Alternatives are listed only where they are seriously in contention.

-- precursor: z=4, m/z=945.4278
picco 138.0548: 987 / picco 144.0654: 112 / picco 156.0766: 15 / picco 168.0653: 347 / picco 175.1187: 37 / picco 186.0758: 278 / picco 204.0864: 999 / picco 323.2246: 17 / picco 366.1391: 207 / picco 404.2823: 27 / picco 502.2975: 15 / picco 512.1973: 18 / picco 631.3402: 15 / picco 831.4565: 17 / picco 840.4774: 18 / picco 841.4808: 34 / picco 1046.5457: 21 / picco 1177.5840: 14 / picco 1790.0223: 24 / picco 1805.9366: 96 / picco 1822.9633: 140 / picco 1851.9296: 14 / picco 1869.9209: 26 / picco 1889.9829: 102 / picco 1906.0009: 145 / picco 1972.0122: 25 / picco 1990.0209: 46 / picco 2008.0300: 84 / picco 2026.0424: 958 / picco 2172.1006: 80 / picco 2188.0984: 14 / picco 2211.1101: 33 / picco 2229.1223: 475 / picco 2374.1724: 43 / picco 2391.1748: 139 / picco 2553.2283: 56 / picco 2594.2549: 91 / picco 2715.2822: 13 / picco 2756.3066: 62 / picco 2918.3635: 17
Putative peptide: [+304.2071]-VQNMSQSIEVLDR with an N-glycan of about 1956 Da, composition not settled
Certainty: 0.90
Fragment ions:
138.0548 → HexNAc fragment
144.0654 → HexNAc fragment
168.0653 → HexNAc-2H2O
175.1187 → y(1)
186.0758 → HexNAc-H2O
204.0864 → HexNAc
366.1391 → HexHexNAc
404.2823 → b(1)
502.2975 → y(4)
512.1973 → HexHexNAcFuc
631.3402 → y(5)
831.4565 → y(7)
1046.5457 → y(9)
1177.5840 → y(10)
1822.9633 → Y0
2026.0424 → Y1
2172.1006 → Y1+Fuc
2229.1223 → Y2
2391.1748 → Y3
2553.2283 → Y4
2715.2822 → Y5

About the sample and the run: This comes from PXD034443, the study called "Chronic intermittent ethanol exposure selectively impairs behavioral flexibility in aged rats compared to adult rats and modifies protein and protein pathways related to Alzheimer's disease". The sample was sourced from Rattus norvegicus. Recorded for this sample: material: hippocampus; time: young adult (8 weeks old at start); tmt mix: ethanol gavage and water gavage rats; fraction: 17. Protein digestion was performed with trypsin. What were the spectra measured on? Q Exactive HF.